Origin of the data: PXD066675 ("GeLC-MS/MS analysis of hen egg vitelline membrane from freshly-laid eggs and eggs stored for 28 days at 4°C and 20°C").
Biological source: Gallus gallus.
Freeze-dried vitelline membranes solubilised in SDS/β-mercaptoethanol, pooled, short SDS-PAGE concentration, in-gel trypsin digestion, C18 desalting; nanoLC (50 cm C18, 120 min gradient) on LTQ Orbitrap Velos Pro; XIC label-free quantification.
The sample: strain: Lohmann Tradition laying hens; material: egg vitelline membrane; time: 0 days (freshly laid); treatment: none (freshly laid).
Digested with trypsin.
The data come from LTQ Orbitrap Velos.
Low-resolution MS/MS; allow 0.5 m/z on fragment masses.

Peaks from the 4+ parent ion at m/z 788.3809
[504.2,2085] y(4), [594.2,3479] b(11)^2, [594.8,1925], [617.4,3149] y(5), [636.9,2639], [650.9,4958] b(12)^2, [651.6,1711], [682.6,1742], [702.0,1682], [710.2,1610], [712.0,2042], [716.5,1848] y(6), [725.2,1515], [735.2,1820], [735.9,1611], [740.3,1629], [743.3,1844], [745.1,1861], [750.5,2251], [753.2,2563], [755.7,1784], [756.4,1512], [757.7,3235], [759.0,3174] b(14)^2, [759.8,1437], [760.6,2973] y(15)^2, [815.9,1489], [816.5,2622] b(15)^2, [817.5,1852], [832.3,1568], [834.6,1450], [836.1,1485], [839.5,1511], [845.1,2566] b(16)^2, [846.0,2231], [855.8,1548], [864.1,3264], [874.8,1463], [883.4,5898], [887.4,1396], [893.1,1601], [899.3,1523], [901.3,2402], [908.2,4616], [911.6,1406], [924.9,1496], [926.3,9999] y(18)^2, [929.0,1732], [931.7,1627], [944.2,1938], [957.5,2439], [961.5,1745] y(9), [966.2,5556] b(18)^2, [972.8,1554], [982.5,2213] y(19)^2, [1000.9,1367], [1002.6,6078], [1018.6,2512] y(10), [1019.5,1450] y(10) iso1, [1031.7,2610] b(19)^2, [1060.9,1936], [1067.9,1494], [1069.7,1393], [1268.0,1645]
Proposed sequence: ISQAVHGAFM(ox)ELSEDGIEMAGSTGVIEDIK - 0.98
Elemental formula: C134H216N34O49S2 | Theoretical neutral mass: 3149.4897 Da | Mass error: +1.5 ppm | Matched intensity: 35% | Observed mass: 3149.494 Da | Order not fixed by the main ion series: I1-E11, S13-E14, I17-E18, S22-G24, E27-K30